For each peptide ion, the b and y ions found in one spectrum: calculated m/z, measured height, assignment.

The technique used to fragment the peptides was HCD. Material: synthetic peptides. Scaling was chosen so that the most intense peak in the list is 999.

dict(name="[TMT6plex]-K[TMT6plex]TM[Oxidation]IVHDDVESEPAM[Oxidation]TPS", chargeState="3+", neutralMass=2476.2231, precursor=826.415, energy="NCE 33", mzs=np.array([203.1026,304.1503,451.1857,524.3354,587.4281,592.8649,619.2756,650.3784,707.8918,757.4261,821.9474,865.4634,929.9847,948.5953,978.5110,1014.0296,1047.6637,1087.5474]), intensities=np.array([999,240,20,40,40,140,140,190,430,240,509,210,679,30,70,160,70,30]), ion=["y2","y3","y4","b5 2+","b1","b6 2+","y6","b7 2+","b8 2+","b9 2+","b10 2+","b11 2+","b12 2+","b4","b13 2+","b14 2+","b5","b15 2+"])

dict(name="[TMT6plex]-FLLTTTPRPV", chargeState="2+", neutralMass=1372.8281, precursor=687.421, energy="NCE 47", mzs=np.array([215.1390,371.2401,377.2386,468.2929,490.3227,569.3406,580.3555,603.4067,670.3882,704.4544,771.4359,805.5021,884.5200,906.5498,997.6041]), intensities=np.array([999,30,829,200,629,30,20,300,40,130,40,50,40,10,30]), ion=["y2","y3","b1","y4","b2","y5","b8 2+","b3","y6","b4","y7","b5","y8","b6","y9"])

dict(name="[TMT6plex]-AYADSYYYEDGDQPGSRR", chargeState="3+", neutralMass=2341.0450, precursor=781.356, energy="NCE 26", mzs=np.array([175.1190,286.6668,301.2073,350.6961,436.7203,464.2707,494.2338,650.3347,700.3849,737.3668,846.8661,900.4301,904.3795,1021.4297,1063.4934,1084.4740,1470.6262,1642.6747]), intensities=np.array([60,110,20,999,919,20,100,160,20,50,230,70,20,40,50,20,110,70]), ion=["y1","y5 2+","b1","y6 2+","y8 2+","b2","y9 2+","b4","y6","b5","y14 2+","b6","y15 2+","y17 2+","b7","b17 2+","b10","b12"])

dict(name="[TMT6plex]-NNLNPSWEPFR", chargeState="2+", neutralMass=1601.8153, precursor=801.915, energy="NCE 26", mzs=np.array([175.1190,322.1874,344.2131,419.2401,458.2561,548.2827,571.3401,685.3831,821.3940,869.4678,918.4468,1032.4897,1055.5471,1145.5739,1184.5897,1259.6167,1428.7109]), intensities=np.array([340,20,260,999,290,120,370,929,40,160,559,280,170,140,779,170,110]), ion=["y1","y2","b1","y3","b2","y4","b3","b4","y6","b6","y7","y8","b7","y9","b8","y10","b10"])

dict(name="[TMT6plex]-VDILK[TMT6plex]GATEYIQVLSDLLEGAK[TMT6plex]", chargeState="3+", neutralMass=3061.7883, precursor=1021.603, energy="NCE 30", mzs=np.array([329.2386,376.2757,444.2656,447.3128,504.3343,514.3494,542.8602,557.3496,578.3787,628.9026,633.3769,670.4337,693.4238,746.4610,774.9555,831.4976,859.5450,895.5269,945.0610,954.5300,974.5720,1001.6031,1027.6915]), intensities=np.array([120,629,220,120,430,100,50,70,120,110,350,60,689,260,759,549,200,999,300,20,110,90,40]), ion=["b1","y1","b2","y2","y3","b5 2+","b6 2+","b3","b7 2+","b8 2+","y4","b4","b9 2+","y5","b10 2+","b11 2+","y6","b12 2+","b13 2+","y15 2+","y7","b14 2+","b5"])

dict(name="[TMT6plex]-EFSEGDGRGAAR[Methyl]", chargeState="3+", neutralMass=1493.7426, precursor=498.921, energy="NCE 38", mzs=np.array([189.1346,260.1717,301.1801,331.2088,358.6935,359.2128,387.2043,388.2303,451.7256,495.2416,506.2812,568.7758,593.3132,601.3528,618.2963,653.8149,722.3558,779.3773,894.4042]), intensities=np.array([150,20,999,40,10,90,120,170,10,30,80,80,70,20,30,30,70,10,230]), ion=["y1","y2","y6 2+","y3","y7 2+","b1","y8 2+","y4","y9 2+","y10 2+","b2","y11 2+","b3","y6","b10 2+","b11 2+","b4","b5","b6"])

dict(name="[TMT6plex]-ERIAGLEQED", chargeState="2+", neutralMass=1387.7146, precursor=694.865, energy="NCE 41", mzs=np.array([134.0448,263.0874,359.2128,378.7319,435.2740,499.7953,515.3139,563.8245,628.3458,699.4351,756.4565,869.5406,998.5832,1030.5164,1126.6418]), intensities=np.array([396,48,127,270,349,999,285,476,159,79,317,333,793,95,174]), ion=["y1","y2","b1","b5 2+","b6 2+","b7 2+","b2","b8 2+","b9 2+","b4","b5","b6","b7","y9","b8"])

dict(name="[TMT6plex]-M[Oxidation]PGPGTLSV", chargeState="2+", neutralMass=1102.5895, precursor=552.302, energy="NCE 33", mzs=np.array([118.0863,205.1183,318.2024,377.2056,531.2798,573.3243,685.3541,727.3985,786.4017,899.4858,986.5178]), intensities=np.array([180,999,50,609,709,50,240,60,979,380,40]), ion=["y1","y2","y3","b1","b3","y6","b5","y8","b6","b7","b8"])

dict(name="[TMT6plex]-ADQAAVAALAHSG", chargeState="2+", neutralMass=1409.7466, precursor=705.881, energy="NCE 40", mzs=np.array([163.0713,300.1302,301.2073,371.1674,416.2343,484.2514,544.2928,615.3300,626.3256,668.3646,686.3671,785.4355,856.4726,927.5097,1040.5938,1111.6309]), intensities=np.array([20,380,70,60,350,10,200,390,10,20,999,490,519,539,150,70]), ion=["y2","y3","b1","y4","b2","y5","b3","b4","y7","b12 2+","b5","b6","b7","b8","b9","b10"])

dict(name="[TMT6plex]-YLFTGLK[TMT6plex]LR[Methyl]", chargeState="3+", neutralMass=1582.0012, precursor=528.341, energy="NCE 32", mzs=np.array([189.1346,302.2187,330.2419,393.2336,415.2947,465.8185,506.3176,539.3527,595.8948,641.4022,653.3860,697.9442,754.4337,811.4551,829.5821]), intensities=np.array([999,90,40,280,130,80,260,250,460,949,170,929,60,160,60]), ion=["y1","y2","y3 2+","b1","y5 2+","y6 2+","b2","y7 2+","y8 2+","b7 2+","b3","b8 2+","b4","b5","y5"])

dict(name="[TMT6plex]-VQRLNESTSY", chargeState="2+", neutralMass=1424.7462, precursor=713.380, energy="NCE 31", mzs=np.array([182.0812,269.1132,329.2386,370.1609,420.7663,457.2972,485.2876,528.8036,579.3275,613.3983,622.8434,726.4824,840.5253,969.5679,1056.6000,1097.5222,1157.6476,1244.6797]), intensities=np.array([330,579,300,100,230,150,559,370,659,140,999,90,90,200,190,380,170,90]), ion=["y1","y2","b1","y3","b5 2+","b2","b6 2+","b7 2+","b8 2+","b3","b9 2+","b4","b5","b6","b7","y9","b8","b9"])

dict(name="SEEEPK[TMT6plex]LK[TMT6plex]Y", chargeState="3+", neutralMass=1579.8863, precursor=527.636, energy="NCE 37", mzs=np.array([182.0812,217.0819,346.1245,475.1671,505.3441,539.3391,553.8705,618.3918,652.4232,682.9131,747.4344]), intensities=np.array([80,290,70,20,70,170,999,130,160,300,20]), ion=["y1","b2","b3","b4","y4 2+","y2","y5 2+","y6 2+","y3","y7 2+","y8 2+"])

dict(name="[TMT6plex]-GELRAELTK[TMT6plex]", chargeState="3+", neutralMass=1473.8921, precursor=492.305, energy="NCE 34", mzs=np.array([239.1653,287.1917,295.7074,343.2133,376.2757,378.7319,416.2343,443.2532,473.7978,477.3234,499.7953,529.3184,530.3398,550.3191,590.4075,594.8611,719.4501,790.4872]), intensities=np.array([26,38,13,243,230,26,512,269,26,500,51,102,999,38,295,26,77,115]), ion=["y2 2+","b1","y3 2+","b4 2+","y1","b5 2+","b2","b6 2+","y6 2+","y2","b7 2+","b3","y7 2+","b8 2+","y3","y8 2+","y4","y5"])